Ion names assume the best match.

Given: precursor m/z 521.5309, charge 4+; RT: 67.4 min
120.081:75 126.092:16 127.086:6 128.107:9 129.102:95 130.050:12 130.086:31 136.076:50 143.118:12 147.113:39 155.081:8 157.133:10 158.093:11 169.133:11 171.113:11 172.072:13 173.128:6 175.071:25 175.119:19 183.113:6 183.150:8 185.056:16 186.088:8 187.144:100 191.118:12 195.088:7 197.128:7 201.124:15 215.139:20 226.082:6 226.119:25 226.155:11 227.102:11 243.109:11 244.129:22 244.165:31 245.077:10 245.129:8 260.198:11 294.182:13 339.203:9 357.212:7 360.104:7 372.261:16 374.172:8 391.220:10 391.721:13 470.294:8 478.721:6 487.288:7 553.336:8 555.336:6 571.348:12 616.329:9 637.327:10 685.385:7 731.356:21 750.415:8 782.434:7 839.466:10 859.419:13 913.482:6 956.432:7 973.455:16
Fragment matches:
- 187.144: a2
- 129.102: y1-H2O
- 147.113: y1
- 244.165: y2
- 130.086: y1-NH3
- 731.356: y6
- 215.139: b2
- 372.261: y3
- 973.455: y9
- 859.419: y8
- 571.348: b5
- 226.155: y2-H2O
- 243.109: int. NGA
- 616.329: y5
- 470.294: int. LDKL
- 553.336: b5-H2O
- 956.432: y9-NH3
- 360.104: int. DED
- 197.128: b2-H2O
- 487.288: y4
- 357.212: int. LDK
- 478.721: y9-NH3²⁺
Candidate peptides:
1. TLDKLIQNAINGADEDKPK, 0.99
Molecular formula: C89H151N25O32
Explained intensity: 46%
Backbone bonds with an ion: 10 of 18
Observed mass: 2082.094 Da
Order not shown by the fragments: T1-L2, D3-L5, I6-I10, G12-A13

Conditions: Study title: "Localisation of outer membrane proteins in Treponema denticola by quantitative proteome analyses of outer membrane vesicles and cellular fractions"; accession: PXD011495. The sample was prepared from Treponema denticola ATCC 35405. Recorded for this sample: strain: ATCC 35405. Proteolysis: trypsin. MS/MS acquired on Q Exactive.